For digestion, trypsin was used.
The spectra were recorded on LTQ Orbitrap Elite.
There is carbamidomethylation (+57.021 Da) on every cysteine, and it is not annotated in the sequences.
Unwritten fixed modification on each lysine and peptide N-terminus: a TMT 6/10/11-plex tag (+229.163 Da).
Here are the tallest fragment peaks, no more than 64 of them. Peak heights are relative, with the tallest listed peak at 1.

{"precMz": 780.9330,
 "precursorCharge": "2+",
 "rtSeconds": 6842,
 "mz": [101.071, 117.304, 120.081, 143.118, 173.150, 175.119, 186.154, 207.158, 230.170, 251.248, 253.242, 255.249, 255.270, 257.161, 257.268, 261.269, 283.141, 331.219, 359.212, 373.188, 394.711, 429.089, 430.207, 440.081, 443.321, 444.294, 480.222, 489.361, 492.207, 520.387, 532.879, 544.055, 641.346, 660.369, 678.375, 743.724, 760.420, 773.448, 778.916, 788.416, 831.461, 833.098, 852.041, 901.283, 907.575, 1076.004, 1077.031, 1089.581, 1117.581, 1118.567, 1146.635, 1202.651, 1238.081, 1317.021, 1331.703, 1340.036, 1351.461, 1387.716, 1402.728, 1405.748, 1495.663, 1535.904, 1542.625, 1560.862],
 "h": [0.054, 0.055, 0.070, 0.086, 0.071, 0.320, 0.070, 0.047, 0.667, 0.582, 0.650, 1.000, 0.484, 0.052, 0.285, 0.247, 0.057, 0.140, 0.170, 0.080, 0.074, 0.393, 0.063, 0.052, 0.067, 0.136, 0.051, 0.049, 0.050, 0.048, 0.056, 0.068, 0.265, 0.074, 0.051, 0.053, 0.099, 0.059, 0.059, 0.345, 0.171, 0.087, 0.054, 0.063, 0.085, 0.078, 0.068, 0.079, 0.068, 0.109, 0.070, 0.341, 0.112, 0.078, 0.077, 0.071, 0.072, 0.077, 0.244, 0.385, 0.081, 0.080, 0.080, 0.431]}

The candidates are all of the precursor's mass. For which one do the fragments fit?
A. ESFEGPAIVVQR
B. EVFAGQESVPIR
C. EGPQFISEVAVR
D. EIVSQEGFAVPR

C.

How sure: secure, 99%
Peak assignments: 101.07 immonium Q; 120.08 immonium F; 175.12 y1; 230.17 whole tag; 257.16 y2-NH3; 331.22 a1; 359.21 b1; 444.29 y4; 641.35 b4; 660.37 y6; 760.42 a5; 773.45 y7; 788.42 b5; 1089.58 a8; 1117.58 b8; 1202.65 y11; 1560.86 parent